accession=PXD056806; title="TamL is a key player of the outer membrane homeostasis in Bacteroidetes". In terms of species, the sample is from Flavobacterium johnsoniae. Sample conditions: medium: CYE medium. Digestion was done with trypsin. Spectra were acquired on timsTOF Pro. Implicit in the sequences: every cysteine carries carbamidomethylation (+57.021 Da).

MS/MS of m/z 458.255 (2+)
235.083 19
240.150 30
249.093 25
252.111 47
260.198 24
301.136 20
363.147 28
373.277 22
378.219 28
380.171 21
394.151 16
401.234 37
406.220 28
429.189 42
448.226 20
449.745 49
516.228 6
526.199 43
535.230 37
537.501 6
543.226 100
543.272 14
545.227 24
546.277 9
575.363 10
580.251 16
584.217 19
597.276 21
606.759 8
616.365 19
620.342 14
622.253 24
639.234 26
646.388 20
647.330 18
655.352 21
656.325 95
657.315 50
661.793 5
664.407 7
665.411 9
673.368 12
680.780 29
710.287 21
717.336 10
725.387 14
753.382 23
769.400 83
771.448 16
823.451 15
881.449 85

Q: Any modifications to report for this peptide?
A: No reportable modification.

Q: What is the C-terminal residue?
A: Lysine (K)

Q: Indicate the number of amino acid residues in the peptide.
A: Length: 7 residues.

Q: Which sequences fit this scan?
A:
#1 NHQYLIK: 0.98

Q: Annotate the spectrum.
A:
| m/z | ion |
|---|---|
| 260.198 | y2 +IK |
| 373.277 | y3 +L |
| 664.407 | y5 +QY |
| 401.234 | y6 2+ +H |
| 252.111 | b2 +NH |
| 380.171 | b3 +Q |
| 543.226 | b4 +Y |
| 656.325 | b5 +L |
| 769.400 | b6 +I |
| 235.083 | b2-NH3 |
| 363.147 | b3-NH3 |
| 526.199 | b4-NH3 |
| 449.745 | parent-NH3 2+ |
| 429.189 | int(HQY) |